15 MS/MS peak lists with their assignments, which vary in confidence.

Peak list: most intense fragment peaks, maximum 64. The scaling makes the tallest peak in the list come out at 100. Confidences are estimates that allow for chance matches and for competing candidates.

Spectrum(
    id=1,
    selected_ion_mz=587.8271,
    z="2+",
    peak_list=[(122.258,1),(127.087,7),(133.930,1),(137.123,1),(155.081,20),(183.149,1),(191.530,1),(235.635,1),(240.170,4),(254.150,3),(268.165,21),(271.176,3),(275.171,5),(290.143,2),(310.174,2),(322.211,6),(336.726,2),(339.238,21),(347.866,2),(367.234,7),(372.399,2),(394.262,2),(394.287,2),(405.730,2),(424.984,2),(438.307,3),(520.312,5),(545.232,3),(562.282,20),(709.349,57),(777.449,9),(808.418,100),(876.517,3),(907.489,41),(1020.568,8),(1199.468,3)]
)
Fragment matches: 275.17 y3 +GAK | 562.28 y6 +GTE | 709.35 y7 +F | 808.42 y8 +V | 907.49 y9 +V | 1020.57 y10 +L | 155.08 b2 +GP | 268.17 b3 +L | 367.23 b4 +V | 127.09 a2 | 240.17 a3 | 339.24 a4
Candidate sequences:
* GPLVVFGTEGAK (0.99)

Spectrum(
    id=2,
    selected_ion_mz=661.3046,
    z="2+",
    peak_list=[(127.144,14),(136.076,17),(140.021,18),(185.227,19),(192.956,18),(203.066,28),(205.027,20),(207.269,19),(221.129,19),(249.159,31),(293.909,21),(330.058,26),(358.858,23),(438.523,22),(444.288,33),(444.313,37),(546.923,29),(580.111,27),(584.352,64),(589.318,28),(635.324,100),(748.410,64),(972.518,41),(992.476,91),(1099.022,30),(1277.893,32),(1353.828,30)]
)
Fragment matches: 635.32 y5 | 748.41 y6 +I | 992.48 y8 +DE | 203.07 a2
Candidate sequences:
* DDVDEIFNQAR (0.90)

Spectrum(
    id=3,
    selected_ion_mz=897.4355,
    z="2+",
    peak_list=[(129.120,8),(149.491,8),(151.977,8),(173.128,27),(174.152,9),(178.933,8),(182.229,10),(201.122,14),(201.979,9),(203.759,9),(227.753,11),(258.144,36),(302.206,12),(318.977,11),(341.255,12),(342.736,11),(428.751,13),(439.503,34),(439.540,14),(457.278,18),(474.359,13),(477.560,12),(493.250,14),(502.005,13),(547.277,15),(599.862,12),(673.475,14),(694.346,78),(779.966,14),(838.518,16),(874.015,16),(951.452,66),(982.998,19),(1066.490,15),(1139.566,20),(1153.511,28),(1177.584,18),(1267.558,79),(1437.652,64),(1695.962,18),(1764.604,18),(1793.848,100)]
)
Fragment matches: 547.28 y5 | 694.35 y6 +F | 951.45 y9 +AAD | 1066.49 y10 +D | 1153.51 y11 +S | 1267.56 y12 +N | 1437.65 y14 +GI | 201.12 b2 +SI | 258.14 b3 +G | 173.13 a2
Candidate sequences:
* SIGVGINSDAADFGSEVR (0.99)

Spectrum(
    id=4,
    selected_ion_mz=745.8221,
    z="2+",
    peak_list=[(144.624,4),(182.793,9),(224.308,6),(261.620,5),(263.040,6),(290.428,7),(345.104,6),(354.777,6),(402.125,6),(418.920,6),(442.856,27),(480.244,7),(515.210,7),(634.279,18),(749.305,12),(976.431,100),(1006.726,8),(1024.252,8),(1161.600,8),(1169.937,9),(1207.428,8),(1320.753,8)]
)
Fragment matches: 634.28 y6 | 749.31 y7 +D | 976.43 y10 +GGL | 402.13 b5 | 515.21 b6 +I | 345.10 internal GGDD
Candidate sequences:
* GGGDDIGGLDSGEGER (0.90)

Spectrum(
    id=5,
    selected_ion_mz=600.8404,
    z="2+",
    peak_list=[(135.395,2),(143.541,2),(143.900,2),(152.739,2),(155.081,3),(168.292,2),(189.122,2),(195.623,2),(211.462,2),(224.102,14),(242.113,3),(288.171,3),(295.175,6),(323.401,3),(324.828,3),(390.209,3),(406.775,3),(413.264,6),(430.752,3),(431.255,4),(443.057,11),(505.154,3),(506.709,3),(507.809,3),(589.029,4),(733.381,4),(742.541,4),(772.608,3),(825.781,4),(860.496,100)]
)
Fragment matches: 860.50 y7 | 430.75 y7²⁺ | 155.08 b2 +GP | 242.11 b3 +S | 224.10 b3-H2O | 733.38 b8-NH3 | 431.26 y7²⁺ isotope
Candidate sequences:
* GPSVPLAQYLR (0.90)

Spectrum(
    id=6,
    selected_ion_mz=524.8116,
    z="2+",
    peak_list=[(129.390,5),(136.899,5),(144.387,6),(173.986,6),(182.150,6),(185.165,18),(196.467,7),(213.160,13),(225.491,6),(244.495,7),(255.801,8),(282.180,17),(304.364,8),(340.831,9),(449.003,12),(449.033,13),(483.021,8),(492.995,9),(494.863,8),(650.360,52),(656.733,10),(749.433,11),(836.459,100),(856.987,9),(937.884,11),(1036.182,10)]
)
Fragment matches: 650.36 y6 | 749.43 y7 +V | 836.46 y8 +S | 213.16 b2 +VL | 282.18 b3-H2O | 185.17 a2
Candidate sequences:
* VLSVFASLGR (0.90)

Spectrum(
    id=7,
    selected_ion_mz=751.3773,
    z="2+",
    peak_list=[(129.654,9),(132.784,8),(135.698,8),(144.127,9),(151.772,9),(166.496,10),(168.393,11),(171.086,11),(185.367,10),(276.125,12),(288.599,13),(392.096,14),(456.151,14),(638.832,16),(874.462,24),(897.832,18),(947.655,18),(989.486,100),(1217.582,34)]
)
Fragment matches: 874.46 y7 | 989.49 y8 +D | 1217.58 y10 +DL
Candidate sequences:
* GNLDLDLTEENLR (0.90)

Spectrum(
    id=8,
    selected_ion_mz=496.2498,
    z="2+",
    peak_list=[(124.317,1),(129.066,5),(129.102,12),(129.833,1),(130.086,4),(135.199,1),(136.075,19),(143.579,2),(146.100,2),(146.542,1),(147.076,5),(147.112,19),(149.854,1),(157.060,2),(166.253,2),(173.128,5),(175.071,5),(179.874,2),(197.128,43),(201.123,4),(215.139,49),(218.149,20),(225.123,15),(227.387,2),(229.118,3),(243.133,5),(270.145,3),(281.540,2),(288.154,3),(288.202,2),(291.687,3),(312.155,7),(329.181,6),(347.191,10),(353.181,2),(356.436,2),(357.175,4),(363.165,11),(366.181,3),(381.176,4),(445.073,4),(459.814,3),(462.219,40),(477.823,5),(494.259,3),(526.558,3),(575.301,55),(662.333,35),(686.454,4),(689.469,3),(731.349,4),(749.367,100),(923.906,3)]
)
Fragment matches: 147.11 y1 +K | 218.15 y2 +A | 347.19 y3 +E | 462.22 y4 +D | 575.30 y5 +L | 288.15 y5²⁺ | 662.33 y6 +S | 749.37 y7 +S | 243.13 b2 +EL | 129.10 y1-H2O | 130.09 y1-NH3 | 201.12 y2-NH3 | 329.18 y3-H2O | 731.35 y7-H2O | 366.18 y7-H2O²⁺ | 225.12 b2-H2O | 312.16 b3-H2O | 215.14 a2 | 147.08 internal SS-CO | 157.06 internal SS-H2O | 175.07 internal SS | 229.12 internal LD
Candidate sequences:
* ELSSLDEAK (0.99)

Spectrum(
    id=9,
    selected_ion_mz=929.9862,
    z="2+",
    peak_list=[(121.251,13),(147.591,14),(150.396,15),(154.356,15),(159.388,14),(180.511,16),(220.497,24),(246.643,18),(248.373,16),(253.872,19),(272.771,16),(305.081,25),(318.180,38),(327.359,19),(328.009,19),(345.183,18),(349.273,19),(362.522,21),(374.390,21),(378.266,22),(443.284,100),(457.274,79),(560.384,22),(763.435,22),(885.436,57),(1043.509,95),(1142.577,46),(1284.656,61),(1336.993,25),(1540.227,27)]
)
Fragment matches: 457.27 y5 | 885.44 y11 | 1043.51 y13 +SA | 1142.58 y14 +V | 1284.66 y16 +AA | 318.18 b3 +FAV
Candidate sequences:
* FAVASVAAVSADAGGGAPAAAK (0.90)

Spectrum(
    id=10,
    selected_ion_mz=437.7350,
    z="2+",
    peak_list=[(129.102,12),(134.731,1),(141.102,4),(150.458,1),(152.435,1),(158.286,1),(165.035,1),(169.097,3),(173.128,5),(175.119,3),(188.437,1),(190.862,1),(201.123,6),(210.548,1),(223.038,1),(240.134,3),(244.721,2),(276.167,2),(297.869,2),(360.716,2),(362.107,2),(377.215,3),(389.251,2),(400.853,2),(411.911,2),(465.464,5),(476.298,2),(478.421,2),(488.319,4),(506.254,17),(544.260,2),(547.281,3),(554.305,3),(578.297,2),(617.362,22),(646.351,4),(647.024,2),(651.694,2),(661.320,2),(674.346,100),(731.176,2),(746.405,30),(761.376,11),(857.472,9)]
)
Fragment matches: 175.12 y1 +R | 276.17 y2 +T | 377.22 y3 +T | 506.25 y4 +E | 674.35 y6 +PA | 761.38 y7 +S | 201.12 b2 +LS | 173.13 a2 | 141.10 internal PA-CO | 169.10 internal PA
Candidate sequences:
* LSPAETTR (0.99)

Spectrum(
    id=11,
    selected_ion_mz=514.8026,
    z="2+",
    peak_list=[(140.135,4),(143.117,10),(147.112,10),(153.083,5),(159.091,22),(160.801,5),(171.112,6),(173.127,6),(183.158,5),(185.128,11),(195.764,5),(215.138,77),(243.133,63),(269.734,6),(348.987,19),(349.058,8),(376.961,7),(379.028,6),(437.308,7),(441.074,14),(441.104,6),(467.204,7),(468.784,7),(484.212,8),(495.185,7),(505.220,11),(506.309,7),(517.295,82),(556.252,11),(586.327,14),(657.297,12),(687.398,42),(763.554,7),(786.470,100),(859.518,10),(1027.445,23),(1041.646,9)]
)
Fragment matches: 147.11 y1 +K | 517.30 y5 | 687.40 y7 +GI | 786.47 y8 +V | 243.13 b2 +LE | 215.14 a2 | 143.12 internal GI-CO | 171.11 internal GI
Candidate sequences:
* LEVGIPSSVK (0.90)

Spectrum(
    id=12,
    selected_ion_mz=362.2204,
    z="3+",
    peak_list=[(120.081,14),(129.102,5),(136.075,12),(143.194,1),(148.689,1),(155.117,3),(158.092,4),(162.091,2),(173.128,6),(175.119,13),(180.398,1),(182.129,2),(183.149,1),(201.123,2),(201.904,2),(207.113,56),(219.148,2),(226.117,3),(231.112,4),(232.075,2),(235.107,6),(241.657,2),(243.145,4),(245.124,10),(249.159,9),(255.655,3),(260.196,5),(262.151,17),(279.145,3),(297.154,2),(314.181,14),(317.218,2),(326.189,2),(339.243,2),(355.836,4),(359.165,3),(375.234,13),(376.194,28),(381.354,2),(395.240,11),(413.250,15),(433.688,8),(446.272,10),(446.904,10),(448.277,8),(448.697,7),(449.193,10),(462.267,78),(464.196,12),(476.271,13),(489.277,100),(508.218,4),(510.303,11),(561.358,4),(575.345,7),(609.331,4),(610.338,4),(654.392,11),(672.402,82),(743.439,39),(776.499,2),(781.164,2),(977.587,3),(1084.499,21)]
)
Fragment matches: 175.12 y1 +R | 262.15 y2 +S | 375.23 y3 +L | 462.27 y4 +S | 575.35 y5 +L | 672.40 y6 +P | 743.44 y7 +A | 413.25 b4 | 510.30 b5 +P | 255.66 b5²⁺ | 158.09 y1-NH3 | 245.12 y2-NH3 | 654.39 y6-H2O | 395.24 b4-H2O | 173.13 internal LS-CO | 201.12 internal LS | 243.15 internal NK | 314.18 internal NKA
Candidate sequences:
* VNKAPLSLSR (0.99)

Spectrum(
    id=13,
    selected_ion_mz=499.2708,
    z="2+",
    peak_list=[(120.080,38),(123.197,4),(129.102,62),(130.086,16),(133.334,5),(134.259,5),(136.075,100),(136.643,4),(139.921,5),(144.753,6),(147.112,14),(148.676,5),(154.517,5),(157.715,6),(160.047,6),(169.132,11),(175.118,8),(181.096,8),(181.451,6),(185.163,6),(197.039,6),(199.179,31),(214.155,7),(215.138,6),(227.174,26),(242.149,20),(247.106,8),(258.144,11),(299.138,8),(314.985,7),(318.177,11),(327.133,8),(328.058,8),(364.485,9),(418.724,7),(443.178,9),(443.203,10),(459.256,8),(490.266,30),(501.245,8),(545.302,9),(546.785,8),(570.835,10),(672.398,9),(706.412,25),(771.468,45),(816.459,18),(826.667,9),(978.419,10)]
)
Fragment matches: no ion series assigned
Candidate sequences: no confident match

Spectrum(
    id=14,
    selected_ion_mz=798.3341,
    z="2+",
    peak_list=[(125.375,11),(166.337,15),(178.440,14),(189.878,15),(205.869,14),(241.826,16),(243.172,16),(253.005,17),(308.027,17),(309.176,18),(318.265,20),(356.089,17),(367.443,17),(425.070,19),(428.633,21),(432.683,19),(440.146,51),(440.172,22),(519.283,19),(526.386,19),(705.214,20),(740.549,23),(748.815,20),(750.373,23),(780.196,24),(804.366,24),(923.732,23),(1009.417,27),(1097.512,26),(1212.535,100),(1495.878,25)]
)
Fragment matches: no ion series assigned
Candidate sequences: unassigned

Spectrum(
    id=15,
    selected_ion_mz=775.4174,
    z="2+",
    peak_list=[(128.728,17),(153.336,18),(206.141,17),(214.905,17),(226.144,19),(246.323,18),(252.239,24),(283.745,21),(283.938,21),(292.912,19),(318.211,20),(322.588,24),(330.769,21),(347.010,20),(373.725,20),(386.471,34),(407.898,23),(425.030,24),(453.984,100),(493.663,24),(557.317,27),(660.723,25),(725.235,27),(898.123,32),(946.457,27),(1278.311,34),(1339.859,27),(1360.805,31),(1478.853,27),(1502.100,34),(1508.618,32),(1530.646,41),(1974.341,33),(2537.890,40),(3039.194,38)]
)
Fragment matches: no ion series assigned
Candidate sequences: no confident match

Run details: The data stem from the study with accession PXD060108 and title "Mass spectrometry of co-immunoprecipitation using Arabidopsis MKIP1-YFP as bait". Species of origin: Arabidopsis thaliana. Proteolysis: trypsin. Tandem mass spectra were obtained on Q Exactive. Note that fragments of known charge are reported as if singly charged.